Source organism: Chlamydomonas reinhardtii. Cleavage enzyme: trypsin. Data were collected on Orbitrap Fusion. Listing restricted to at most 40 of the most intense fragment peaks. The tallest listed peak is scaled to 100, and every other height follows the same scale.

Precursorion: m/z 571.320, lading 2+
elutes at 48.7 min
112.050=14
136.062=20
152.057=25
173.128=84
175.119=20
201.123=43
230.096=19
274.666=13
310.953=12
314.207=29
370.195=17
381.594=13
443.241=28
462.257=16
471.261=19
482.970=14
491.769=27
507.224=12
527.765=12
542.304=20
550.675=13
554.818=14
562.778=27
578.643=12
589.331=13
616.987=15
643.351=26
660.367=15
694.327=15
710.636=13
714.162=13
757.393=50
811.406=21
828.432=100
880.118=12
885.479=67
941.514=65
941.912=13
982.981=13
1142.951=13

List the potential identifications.
SIIANTGGPGVR
Confidence: very strong

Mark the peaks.
173.128 is a2, 175.119 is y1, 201.123 is b2, 314.207 is b3, 370.195 is y8-H2O++, 462.257 is y10-H2O++, 471.261 is y10++, 542.304 is y6, 643.351 is y7, 757.393 is y8, 811.406 is y9-NH3, 828.432 is y9, 941.514 is y10

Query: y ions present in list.
y1, y6, y7, y8, y9 and y10.

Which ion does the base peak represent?
m/z 828.432 is assigned as y9, that is, the last 9 residues (ANTGGPGVR), charge 1+.

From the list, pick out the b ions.
b2 and b3.